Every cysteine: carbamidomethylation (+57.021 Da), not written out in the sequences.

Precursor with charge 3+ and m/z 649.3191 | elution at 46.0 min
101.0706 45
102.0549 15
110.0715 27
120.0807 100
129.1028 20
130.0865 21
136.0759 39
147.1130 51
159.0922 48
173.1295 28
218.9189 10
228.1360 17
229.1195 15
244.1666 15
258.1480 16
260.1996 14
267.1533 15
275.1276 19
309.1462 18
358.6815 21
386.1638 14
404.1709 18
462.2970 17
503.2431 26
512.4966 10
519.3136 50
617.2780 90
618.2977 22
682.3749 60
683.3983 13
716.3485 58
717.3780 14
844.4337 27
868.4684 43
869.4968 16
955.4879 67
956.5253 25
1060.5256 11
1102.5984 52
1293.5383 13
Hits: {"HHEVNVQFSWYGTTIK": "99%"}
Chemical formula: C90H128N24O25; Precursor error: -6.6 ppm; Protein match: Alpha-mannosidase 2 (MAN2A1, Q16706); Position in protein: 786-801; Order not shown by the fragments: Q7-F8
Peak labels: 147.11 (y1+); 260.20 (y2+); 462.30 (y4+); 519.31 (y5+); 682.37 (y6+); 868.47 (y7+); 955.49 (y8+); 275.13 (b2+); 404.17 (b3+); 503.24 (b4+); 617.28 (b5+); 309.15 (b5++); 716.35 (b6+); 358.68 (b6++); 129.10 (y1-H2O+); 130.09 (y1-NH3+); 386.16 (b3-H2O+); 1060.53 (b9-H2O+); 228.14 (int. VQ); 229.12 (int. EV); 101.07 (imm(Q)); 102.05 (imm(E)); 110.07 (imm(H)); 120.08 (imm(F)); 136.08 (imm(Y)); 159.09 (imm(W))

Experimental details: Sample: Homo sapiens. The protease used was trypsin. Fragmentation method: HCD.